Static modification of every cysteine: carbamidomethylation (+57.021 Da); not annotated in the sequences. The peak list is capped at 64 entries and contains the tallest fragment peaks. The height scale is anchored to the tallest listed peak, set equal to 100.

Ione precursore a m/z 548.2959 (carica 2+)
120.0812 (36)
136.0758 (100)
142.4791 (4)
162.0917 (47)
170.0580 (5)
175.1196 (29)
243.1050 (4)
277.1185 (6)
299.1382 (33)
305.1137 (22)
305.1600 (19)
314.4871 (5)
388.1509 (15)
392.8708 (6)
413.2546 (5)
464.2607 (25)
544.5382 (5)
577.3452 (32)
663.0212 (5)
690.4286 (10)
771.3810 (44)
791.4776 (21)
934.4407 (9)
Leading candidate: [Acetyl]-FDTLLAAFR
Estimated confidence: very strong
Competing matches: none found
Modified residues: acetylation on the N-terminus; Error: +1.1 ppm; Explained intensity: 54%; Species: Homo sapiens; Precursor neutral mass: 1094.577 Da; Residues the ladder does not order: F1-D2, A6-F8
What each peak is: {"120.0812": "F immonium", "162.0917": "a1", "175.1196": "y1", "277.1185": "a2", "305.1137": "b2", "305.1600": "y2-NH3", "388.1509": "b3-H2O", "464.2607": "y4", "577.3452": "y5", "690.4286": "y6", "791.4776": "y7"}

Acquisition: Species: Homo sapiens. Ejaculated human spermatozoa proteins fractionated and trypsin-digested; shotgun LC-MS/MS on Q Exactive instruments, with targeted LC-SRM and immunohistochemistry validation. Recorded for this sample: material: ejaculated spermatozoa. Digestion was done with trypsin. The fragmentation method was HCD.